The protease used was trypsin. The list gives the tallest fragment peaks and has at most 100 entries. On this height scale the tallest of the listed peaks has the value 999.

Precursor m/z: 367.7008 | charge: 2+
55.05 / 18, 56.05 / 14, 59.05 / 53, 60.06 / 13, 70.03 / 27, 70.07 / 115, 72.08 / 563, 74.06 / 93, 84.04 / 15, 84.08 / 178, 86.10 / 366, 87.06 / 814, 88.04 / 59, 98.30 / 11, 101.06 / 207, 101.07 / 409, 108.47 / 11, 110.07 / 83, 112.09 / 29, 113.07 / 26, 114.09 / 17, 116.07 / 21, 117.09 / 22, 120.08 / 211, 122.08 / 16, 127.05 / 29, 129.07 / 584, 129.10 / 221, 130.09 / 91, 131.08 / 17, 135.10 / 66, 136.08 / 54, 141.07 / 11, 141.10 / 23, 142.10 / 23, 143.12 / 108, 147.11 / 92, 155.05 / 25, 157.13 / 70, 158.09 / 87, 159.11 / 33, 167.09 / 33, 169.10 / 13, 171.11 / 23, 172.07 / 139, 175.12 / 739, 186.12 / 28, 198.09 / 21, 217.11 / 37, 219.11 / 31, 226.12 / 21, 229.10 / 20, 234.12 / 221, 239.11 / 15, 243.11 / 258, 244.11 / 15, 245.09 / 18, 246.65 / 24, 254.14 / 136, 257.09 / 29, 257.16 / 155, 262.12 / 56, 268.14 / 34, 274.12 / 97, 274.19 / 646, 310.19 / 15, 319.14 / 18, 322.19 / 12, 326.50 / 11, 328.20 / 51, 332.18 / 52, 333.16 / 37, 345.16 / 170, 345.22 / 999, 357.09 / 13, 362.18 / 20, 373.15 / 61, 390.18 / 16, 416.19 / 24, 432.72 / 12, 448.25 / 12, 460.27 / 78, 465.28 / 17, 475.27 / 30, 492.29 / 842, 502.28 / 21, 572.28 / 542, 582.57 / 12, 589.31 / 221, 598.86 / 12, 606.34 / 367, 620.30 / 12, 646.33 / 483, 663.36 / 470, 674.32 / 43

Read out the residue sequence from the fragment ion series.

The precursor appears at m/z 367.7008 with charge 2+; its neutral mass is 733.387 Da.

Reading from the C-terminal end, the y series starts at water plus a proton (19.018):
y1 175.12: +156.10 = R
y2 274.19: +99.07 = V
y3 345.22: +71.03 = A
y4 492.29: +147.07 = F
y5 606.34: +114.05 = N
y6 663.36: +57.02 = G
From the end of the y ladder to the whole peptide (MH+): 71.03 = A

With a proton (1.007) as the starting point, the b ladder from the N-terminus reads:
b? 129.07: +128.06 = perhaps Q, or A + G (order unknown)
b? 243.11: +114.04 = N
b? 390.18: +147.07 = F
Delta mass, final b ion to full peptide (MH+ minus water): 326.20 = an unread stretch

Calculated mass 733.387 Da; matched peptide AGNFAVR.

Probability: 0.99
Peak assignments: [(175.12, "y1"), (274.19, "y2"), (345.22, "y3"), (492.29, "y4"), (246.65, "y4 2+"), (606.34, "y5"), (663.36, "y6"), (332.18, "y6 2+"), (129.07, "b2"), (243.11, "b3"), (390.18, "b4"), (158.09, "y1-NH3"), (257.16, "y2-NH3"), (328.20, "y3-NH3"), (475.27, "y4-NH3"), (589.31, "y5-NH3"), (646.33, "y6-NH3"), (373.15, "b4-NH3"), (101.07, "a2"), (362.18, "a4"), (143.12, "internal-AV-CO"), (171.11, "internal-AV"), (172.07, "internal-GN"), (219.11, "internal-FA"), (234.12, "internal-NF-CO"), (262.12, "internal-NF"), (319.14, "internal-GNF"), (333.16, "internal-NFA"), (72.08, "V immonium"), (87.06, "N immonium"), (112.09, "R-NH3 immonium"), (120.08, "F immonium")]